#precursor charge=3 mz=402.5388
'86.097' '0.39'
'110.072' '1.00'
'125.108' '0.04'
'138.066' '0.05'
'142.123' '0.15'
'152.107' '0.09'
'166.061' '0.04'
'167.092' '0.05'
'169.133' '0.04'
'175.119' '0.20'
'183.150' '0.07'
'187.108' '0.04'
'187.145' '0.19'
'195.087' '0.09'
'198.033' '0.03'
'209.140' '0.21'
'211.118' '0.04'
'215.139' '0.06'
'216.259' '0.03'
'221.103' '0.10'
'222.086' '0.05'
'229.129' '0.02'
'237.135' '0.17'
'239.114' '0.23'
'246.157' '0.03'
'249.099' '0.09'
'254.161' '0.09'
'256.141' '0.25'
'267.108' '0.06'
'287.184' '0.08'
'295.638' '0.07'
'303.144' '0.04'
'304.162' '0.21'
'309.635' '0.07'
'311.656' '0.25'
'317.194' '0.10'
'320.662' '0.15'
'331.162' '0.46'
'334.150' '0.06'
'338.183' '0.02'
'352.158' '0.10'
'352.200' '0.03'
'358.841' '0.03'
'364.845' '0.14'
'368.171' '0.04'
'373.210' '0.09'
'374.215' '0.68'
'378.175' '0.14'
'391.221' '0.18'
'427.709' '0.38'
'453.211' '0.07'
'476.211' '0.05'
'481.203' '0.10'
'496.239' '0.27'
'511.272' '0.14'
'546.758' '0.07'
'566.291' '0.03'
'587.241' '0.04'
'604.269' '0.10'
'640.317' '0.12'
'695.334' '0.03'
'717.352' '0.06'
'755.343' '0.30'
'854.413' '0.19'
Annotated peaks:
86.097 imm(L/I)
110.072 imm(H)
167.092 internal-HG-CO
175.119 y1
187.145 a2
195.087 internal-HG
209.140 internal-HV-CO
211.118 internal-TH-CO
215.139 b2
221.103 internal-TH-H2O
229.129 y2-NH3
237.135 internal-HV
239.114 internal-TH
246.157 y2
249.099 internal-EH-H2O
256.141 y5++
267.108 internal-EH
311.656 y6-H2O++
317.194 y3
320.662 y6++
331.162 y9+++
338.183 internal-THV
352.200 b3
364.845 y10+++
374.215 y4
378.175 y7++
427.709 y8++
453.211 internal-THVD
481.203 internal-HVDE
496.239 y9++
511.272 y5
546.758 y10++
566.291 b5
640.317 y6
695.334 b6
755.343 y7
854.413 y8
Likeliest peptide: LTHVDEHGAAR
Confidence in the match: confident
Close rivals: none
Calculated monoisotopic mass: 1204.5949 Da
Precursor error: -0.3 ppm
Share of listed intensity explained: 78%
Neutral mass: 1204.595 Da
Order taken from the database: none
Another precursor seems to contribute: RPHPLQGDER/3 at m/z 402.21, with b2 254.161, y2 304.162, b3 391.221, y4 476.211, y5 604.269, y6 717.352

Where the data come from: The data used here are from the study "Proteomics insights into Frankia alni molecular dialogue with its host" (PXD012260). The origin of the sample is Frankia alni ACN14a. The sample: strain: ACN14a. Proteolytic enzyme: trypsin. Analysis was carried out on Q Exactive.